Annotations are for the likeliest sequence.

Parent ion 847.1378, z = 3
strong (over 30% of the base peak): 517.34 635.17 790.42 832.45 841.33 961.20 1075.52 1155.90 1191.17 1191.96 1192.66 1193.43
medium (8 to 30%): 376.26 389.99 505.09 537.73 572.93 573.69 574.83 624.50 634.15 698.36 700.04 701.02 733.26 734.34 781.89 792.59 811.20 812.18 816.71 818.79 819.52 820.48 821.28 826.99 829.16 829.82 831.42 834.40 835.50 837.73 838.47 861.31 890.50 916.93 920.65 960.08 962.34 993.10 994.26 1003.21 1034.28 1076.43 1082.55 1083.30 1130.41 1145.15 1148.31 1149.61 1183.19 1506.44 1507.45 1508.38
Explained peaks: y1 +K[TMT6plex] (376.26) | y3 +QK[TMT6plex] (861.31) | y5²⁺ +TA (517.34) | y6 +D (1148.31) | y7²⁺ +V (624.50) | y10²⁺ +NAF (790.42) | y12²⁺ +FL (920.65) | y13²⁺ +F (994.26) | y14²⁺ +Y (1075.52) | b1 +[TMT6plex]-C[Carbamidomethyl] (389.99) | b3 +YF (700.04) | b5 +FL (960.08) | b7 +NA (1145.15) | b7²⁺ (572.93) | b10 +FVD (1506.44) | b14²⁺ (1082.55) | y6-H2O (1130.41) | b4-H2O (829.16) | y2 or y9²⁺ (733.26) | precursor-H2O³⁺ (841.33) | b3 13C (701.02)
Best candidate: [TMT6plex]-C[Carbamidomethyl]YFFLNAFVDTAQK[TMT6plex]K[TMT6plex]
How sure: 99%
Other candidates: none in contention
PTMs: a TMT 6/10/11-plex tag on the N-terminus, carbamidomethylation on C1, a TMT 6/10/11-plex tag on K14 and a TMT 6/10/11-plex tag on K15
Precursor mass error: +0.1 ppm
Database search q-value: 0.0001
Organism: Mus musculus
Neutral mass: 2538.392 Da

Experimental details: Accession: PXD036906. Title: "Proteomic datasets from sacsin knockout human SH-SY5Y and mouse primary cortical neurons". The sample comes from Mus musculus. Protease: trypsin. Fragmentation mode: CID. Fragment m/z values are accurate only to about 0.5.